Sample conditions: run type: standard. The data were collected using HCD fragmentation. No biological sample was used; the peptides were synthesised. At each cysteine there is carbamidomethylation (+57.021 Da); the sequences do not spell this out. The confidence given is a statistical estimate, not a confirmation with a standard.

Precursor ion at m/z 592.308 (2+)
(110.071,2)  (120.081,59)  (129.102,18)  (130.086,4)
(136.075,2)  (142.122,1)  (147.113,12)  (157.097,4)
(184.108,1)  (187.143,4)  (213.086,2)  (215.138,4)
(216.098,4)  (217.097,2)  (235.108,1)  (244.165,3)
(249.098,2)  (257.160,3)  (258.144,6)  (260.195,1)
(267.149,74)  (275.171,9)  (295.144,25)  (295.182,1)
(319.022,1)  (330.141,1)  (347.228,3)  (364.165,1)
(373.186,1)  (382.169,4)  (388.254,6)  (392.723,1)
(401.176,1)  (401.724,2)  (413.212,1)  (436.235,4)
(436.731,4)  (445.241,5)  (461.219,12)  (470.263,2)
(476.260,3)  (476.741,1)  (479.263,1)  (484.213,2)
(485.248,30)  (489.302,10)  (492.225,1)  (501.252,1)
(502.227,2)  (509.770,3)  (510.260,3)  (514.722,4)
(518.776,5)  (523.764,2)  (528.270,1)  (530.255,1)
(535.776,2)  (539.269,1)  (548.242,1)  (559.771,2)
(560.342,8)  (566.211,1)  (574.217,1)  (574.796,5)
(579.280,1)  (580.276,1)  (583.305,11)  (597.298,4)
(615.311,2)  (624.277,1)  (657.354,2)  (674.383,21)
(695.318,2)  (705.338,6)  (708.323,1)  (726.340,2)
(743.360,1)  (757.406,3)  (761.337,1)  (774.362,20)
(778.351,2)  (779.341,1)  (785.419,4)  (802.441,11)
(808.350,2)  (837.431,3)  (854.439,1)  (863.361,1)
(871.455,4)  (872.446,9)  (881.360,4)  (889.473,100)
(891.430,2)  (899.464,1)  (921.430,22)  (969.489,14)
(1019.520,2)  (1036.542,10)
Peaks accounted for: 147.113 [y1] | 275.171 [y2] | 388.254 [y3] | 489.302 [y4] | 560.342 [y5] | 674.383 [y6] | 802.441 [y7] | 401.724 [y7^2] | 889.473 [y8] | 445.241 [y8^2] | 1036.542 [y9] | 518.776 [y9^2] | 295.144 [b2] | 624.277 [b5] | 695.318 [b6] | 129.102 [y1-18] | 130.086 [y1-17] | 257.160 [y2-18] | 258.144 [y2-17] | 657.354 [y6-17] | 785.419 [y7-17] | 392.723 [y7-18^2] | 871.455 [y8-18] | 872.446 [y8-17] | 436.235 [y8-18^2] | 436.731 [y8-17^2] | 1019.520 [y9-17] | 509.770 [y9-18^2] | 510.260 [y9-17^2] | 364.165 [b3-18] | 492.225 [b4-18] | 778.351 [b7-18] | 779.341 [b7-17] | 891.430 [b8-18] | 267.149 [a2] | 583.305 [precursor-18^2] | 187.143 [int. TI-28] | 215.138 [int. TI] | 216.098 [int. SQ] | 217.097 [int. FS-18] | 235.108 [int. FS] | 330.141 [int. SQN] | 401.176 [int. SQNA] | 120.081 [imm. F]
Peptide: FFSQNATIQK
Confidence: 99%
Molecular formula: C54H82N14O16 | Matched intensity: 70% | Backbone bonds with an ion: 9 of 9 | Precursor neutral mass: 1182.601 Da